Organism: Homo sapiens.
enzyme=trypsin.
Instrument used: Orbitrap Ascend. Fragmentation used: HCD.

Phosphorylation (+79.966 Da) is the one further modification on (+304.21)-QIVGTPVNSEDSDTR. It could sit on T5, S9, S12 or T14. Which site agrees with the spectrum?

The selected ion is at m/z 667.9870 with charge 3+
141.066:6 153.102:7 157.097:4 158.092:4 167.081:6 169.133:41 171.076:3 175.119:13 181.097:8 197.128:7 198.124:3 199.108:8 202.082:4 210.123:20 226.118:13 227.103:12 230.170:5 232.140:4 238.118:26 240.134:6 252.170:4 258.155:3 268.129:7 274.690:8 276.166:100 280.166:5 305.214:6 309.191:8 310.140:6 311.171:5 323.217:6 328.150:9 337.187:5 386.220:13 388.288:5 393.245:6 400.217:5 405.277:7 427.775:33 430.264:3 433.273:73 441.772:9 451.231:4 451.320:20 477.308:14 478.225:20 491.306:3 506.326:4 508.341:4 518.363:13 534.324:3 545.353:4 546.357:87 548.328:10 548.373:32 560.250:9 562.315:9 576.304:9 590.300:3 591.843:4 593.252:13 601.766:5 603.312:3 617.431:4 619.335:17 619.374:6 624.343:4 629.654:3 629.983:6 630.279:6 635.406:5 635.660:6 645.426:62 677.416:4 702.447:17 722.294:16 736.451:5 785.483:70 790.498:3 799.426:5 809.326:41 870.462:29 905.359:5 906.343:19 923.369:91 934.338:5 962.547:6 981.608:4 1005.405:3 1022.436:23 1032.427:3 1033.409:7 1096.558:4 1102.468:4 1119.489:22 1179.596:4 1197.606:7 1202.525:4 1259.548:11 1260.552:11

ion(s): y7 at 809.326, y8 at 923.369 and y9 at 1022.436 | fits: T5 | does not fit: S9. Supporting ion data: y7 at 809.326, y8 at 923.369 and y9 at 1022.436. Fit: T5, not S12. T5 accounts for y2 at 276.166, y7 at 809.326 and y8 at 923.369, which T14 cannot do. Assigned site T5: (+304.21)-QIVGT(+79.97)PVNSEDSDTR.

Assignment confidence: 99%
Fragment assignments:
175.119	y1 +R
276.166	y2 +T
478.225	y4 +SD
593.252	y5 +D
722.294	y6 +E
809.326	y7 +S
923.369	y8 +N
1022.436	y9 +V
1119.489	y10 +P
560.250	y10++
433.273	b1 +(+304.21)-Q
546.357	b2 +I
645.426	b3 +V
702.447	b4 +G
158.092	y1-NH3
258.155	y2-H2O
905.359	y8-H2O
906.343	y8-NH3
1005.405	y9-NH3
1102.468	y10-NH3
1202.525	y11-H3PO4
601.766	y11-H3PO4++
1259.548	y12-H3PO4
630.279	y12-H3PO4++
785.483	b5-H3PO4
981.608	b7-H3PO4
405.277	a1
518.363	a2
617.431	a3
157.097	VG internal
169.133	PV-CO internal
197.128	PV internal
202.082	NS internal
311.171	PVN internal
305.214	whole tag
1260.552	y12-H3PO4 iso1